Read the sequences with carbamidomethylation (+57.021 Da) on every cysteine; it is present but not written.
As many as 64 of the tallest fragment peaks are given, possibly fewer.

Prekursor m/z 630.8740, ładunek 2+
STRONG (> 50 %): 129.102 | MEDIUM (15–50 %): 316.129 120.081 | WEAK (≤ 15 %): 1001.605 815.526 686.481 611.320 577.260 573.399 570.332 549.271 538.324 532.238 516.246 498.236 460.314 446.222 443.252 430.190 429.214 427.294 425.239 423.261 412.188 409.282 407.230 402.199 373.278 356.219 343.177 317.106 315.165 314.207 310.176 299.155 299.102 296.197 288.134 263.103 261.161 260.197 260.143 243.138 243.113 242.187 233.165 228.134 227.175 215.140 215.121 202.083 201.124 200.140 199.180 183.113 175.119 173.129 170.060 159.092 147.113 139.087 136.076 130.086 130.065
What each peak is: 147.113 -> y1 +K, 260.197 -> y2 +L, 373.278 -> y3 +I, 460.314 -> y4 +S, 573.399 -> y5 +I, 686.481 -> y6 +I, 815.526 -> y7 +E, 1001.605 -> y8 +W, 260.143 -> b2 +MK, 446.222 -> b3 +W, 129.102 -> y1-H2O, 130.086 -> y1-NH3, 242.187 -> y2-H2O, 296.197 -> int. IIS-H2O, 314.207 -> int. IIS, 356.219 -> int. EII, 427.294 -> int. IISI, 429.214 -> int. WEI, 443.252 -> int. EIIS, 159.092 -> imm W
First choice: MKWEIISILK - almost certain
Mods: none; Matched intensity: 52%; Backbone bonds with an ion: 8 of 9; Protein: Small ribosomal subunit protein uS8 (rpsH, Q73PL8); Protein's organism: Treponema denticola; Measured neutral mass: 1259.733 Da; Order not fixed by the main ion series: M1-K2

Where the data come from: Sample source (organism): Treponema denticola ATCC 35405. Conditions of this sample: strain: ATCC 35405. Proteolytic enzyme: trypsin. Peptides were fragmented with HCD and the spectra were recorded on Q Exactive.